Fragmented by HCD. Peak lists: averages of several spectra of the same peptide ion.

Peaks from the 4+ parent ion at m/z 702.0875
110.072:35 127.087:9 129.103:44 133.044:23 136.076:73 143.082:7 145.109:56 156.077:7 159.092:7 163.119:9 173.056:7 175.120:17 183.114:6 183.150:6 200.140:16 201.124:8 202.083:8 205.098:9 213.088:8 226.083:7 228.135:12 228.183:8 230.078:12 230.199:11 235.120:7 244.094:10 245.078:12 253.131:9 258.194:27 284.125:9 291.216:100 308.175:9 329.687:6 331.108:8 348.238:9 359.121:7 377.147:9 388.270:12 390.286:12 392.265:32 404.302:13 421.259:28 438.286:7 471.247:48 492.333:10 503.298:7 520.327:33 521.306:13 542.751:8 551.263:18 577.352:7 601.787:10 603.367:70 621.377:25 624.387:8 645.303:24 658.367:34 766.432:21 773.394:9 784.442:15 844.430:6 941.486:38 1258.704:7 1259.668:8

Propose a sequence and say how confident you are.
- (+144.10)-LYVTYFGGDENLSTC(+57.02)PADHETK(+144.10)	0.99

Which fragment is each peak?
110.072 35 imm H
127.087 9 ?
129.103 44 ?
133.044 23 imm C(cam)
136.076 73 imm Y
143.082 7 ?
145.109 56 cleaved tag
156.077 7 ?
159.092 7 ?
163.119 9 ?
173.056 7 internal-GD
175.120 17 ?
183.114 6 internal-VT-H2O
183.150 6 ?
200.140 16 internal-NL-CO
201.124 8 internal-VT
202.083 8 ?
205.098 9 internal-FG
213.088 8 ?
226.083 7 internal-EN-H2O
228.135 12 internal-NL
228.183 8 ?
230.078 12 internal-GGD
230.199 11 a1
235.120 7 ?
244.094 10 internal-EN
245.078 12 internal-DE
253.131 9 ?
258.194 27 b1
284.125 9 internal-PAD
291.216 100 y1
308.175 9 ?
329.687 6 y4 2+
331.108 8 ?
348.238 9 ?
359.121 7 internal-DEN
377.147 9 internal-FGGD
388.270 12 ?
390.286 12 ?
392.265 32 y2
404.302 13 ?
421.259 28 b2
438.286 7 ?
471.247 48 y7 2+
492.333 10 a3
503.298 7 y3-H2O
520.327 33 b3
521.306 13 y3
542.751 8 y8-NH3 2+
551.263 18 y8 2+
577.352 7 ?
601.787 10 y9 2+
603.367 70 b4-H2O
621.377 25 b4
624.387 8 ?
645.303 24 y10 2+
658.367 34 y4
766.432 21 b5-H2O
773.394 9 y5
784.442 15 b5
844.430 6 y6
941.486 38 y7
1258.704 7 ?
1259.668 8 ?

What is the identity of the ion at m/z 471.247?
The peak at m/z 471.247 is assigned to y7 2+, which represents the last 7 residues (PADHETK), charge 2+.

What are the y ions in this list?
y1, y2, y3, y4, y5, y6, y7, y8, y9 and y10.